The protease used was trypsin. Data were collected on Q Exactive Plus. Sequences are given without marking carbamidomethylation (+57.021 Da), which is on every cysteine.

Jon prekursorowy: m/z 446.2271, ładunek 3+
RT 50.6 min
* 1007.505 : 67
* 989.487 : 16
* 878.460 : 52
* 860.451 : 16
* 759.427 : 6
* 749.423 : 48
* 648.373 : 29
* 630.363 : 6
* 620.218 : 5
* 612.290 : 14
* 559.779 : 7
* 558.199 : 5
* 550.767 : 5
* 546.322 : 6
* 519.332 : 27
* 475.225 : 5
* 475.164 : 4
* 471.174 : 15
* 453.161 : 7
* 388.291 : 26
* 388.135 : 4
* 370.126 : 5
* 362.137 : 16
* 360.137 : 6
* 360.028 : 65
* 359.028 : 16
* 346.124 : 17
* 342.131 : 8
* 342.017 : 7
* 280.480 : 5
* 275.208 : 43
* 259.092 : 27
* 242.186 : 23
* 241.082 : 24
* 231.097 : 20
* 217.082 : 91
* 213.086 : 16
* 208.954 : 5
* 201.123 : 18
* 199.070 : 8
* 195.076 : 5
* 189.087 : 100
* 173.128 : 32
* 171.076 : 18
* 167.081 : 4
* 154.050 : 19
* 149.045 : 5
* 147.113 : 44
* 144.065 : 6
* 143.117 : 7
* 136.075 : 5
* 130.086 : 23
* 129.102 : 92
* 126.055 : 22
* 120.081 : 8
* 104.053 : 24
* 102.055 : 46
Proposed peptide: ISEEETEMLKK
Certainty: almost certain, 99%
Mods: none
Error: +0.2 ppm
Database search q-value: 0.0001
Taxon: Plasmodium berghei
Observed mass: 1335.659 Da
Stretches of unproven order: none
Annotation: 102.055 -> immonium E, 104.053 -> immonium M, 129.102 -> y1-H2O+, 130.086 -> y1-NH3+, 147.113 -> y1+, 173.128 -> a2+, 201.123 -> b2+, 275.208 -> y2+, 342.131 -> internal-EET-H2O, 346.124 -> internal-SEE, 360.137 -> internal-EET, 362.137 -> internal-TEM, 370.126 -> internal-EEE-H2O, 388.135 -> internal-EEE, 388.291 -> y3+, 475.164 -> internal-SEEE, 475.225 -> internal-TEML, 519.332 -> y4+, 559.779 -> y9-H2O++, 612.290 -> y10++, 630.363 -> y5-H2O+, 648.373 -> y5+, 749.423 -> y6+, 860.451 -> y7-H2O+, 878.460 -> y7+, 989.487 -> y8-H2O+, 1007.505 -> y8+